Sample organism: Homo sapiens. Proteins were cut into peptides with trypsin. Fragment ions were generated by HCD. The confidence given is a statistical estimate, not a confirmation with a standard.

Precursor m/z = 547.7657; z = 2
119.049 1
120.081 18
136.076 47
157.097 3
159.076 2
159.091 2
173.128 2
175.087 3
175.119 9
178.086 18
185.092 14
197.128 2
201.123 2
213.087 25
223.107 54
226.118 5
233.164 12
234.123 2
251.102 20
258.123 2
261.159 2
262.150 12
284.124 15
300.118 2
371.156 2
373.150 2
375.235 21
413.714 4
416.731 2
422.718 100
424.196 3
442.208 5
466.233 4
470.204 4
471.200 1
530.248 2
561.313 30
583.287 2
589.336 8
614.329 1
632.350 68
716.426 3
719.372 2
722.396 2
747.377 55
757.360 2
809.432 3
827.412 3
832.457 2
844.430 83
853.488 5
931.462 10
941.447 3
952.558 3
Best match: YSPDAWLSR
Match probability: 99%
PTMs: none; Chemical formula: C50H71N13O15; Monoisotopic mass: 1093.5193 Da; Precursor error: -2.2 ppm; Share of listed intensity explained: 84%; Cleavages seen: 8 of 8; From protein: Tigger transposable element-derived protein 5 (TIGD5, Q53EQ6); Species: Homo sapiens; Neutral mass: 1093.517 Da; Order taken from the database: none
Labelled peaks:
136.076  imm Y
157.097  internal-SP-CO
159.091  imm W
173.128  internal-LS-CO
175.119  y1
185.092  internal-SP
201.123  internal-LS
213.087  internal-PD
223.107  a2
251.102  b2
258.123  internal-AW
262.150  y2
284.124  internal-PDA
300.118  internal-SPD
371.156  internal-SPDA
373.150  internal-DAW
375.235  y3
413.714  y7-H2O^2+
422.718  y7^2+
466.233  y8^2+
470.204  internal-PDAW
561.313  y4
583.287  internal-PDAWL
632.350  y5
747.377  y6
844.430  y7
931.462  y8